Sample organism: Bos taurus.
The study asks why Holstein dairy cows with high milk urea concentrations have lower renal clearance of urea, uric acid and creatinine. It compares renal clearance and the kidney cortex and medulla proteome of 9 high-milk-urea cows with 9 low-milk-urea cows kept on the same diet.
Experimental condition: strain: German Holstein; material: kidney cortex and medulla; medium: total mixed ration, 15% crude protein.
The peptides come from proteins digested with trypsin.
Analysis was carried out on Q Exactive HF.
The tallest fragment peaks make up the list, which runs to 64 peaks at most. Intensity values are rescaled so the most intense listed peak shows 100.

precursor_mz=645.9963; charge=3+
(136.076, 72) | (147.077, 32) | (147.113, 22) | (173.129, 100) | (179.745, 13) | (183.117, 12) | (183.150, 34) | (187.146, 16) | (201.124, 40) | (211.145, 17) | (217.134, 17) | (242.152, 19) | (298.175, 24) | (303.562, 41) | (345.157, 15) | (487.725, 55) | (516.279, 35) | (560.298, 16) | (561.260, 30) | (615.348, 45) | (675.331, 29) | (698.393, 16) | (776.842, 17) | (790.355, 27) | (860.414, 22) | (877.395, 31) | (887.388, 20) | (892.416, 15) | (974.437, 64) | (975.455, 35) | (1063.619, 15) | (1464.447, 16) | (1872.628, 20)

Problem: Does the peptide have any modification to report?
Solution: No, none.

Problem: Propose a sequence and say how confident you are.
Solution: {"TVPISFAVFPSDDGDLQK": "near certain, 99%"}

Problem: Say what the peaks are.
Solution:
ion	m/z
y1+	147.113
a2+	173.129
internal-PI-CO	183.150
b2+	201.124
internal-PI	211.145
internal-LQ	242.152
b3+	298.175
y9++	487.725
internal-PISFA	516.279
y5+	560.298
y10++	561.260
internal-PISFAV	615.348
y6+	675.331
b7-H2O+	698.393
y7+	790.355
y8+	877.395
y9+	974.437

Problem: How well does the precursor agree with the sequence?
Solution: With a calculated m/z of 645.9948, the error comes to +2.3 ppm.

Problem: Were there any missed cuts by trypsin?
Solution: Zero missed sites.